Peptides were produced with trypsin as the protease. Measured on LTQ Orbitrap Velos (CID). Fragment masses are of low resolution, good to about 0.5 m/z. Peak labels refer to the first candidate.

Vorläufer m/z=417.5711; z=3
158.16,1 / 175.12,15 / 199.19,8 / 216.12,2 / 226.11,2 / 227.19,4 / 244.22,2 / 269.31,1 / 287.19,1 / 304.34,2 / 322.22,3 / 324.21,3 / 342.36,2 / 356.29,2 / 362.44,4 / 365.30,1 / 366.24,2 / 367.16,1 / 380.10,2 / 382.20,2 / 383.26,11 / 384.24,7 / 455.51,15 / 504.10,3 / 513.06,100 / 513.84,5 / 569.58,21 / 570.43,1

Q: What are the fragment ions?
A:
  175.12 y1
  362.44 y6²⁺
  455.51 y8²⁺
  513.06 y9²⁺
  569.58 y10²⁺
  380.10 y10³⁺
  227.19 b2
  199.19 a2

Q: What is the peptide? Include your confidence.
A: LLDGEHRALAR 99%

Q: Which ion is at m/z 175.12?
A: Identity of m/z 175.12: y1 - the last residue (R), charge 1+.

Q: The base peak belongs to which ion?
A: m/z 513.06 is y9²⁺: the last 9 residues (DGEHRALAR), charge 2+.

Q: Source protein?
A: Methylmalonyl Co-A mutase-associated GTPase MeaB (meaB, A0A558G8S4), residues 13 to 23.

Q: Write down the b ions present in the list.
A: b2.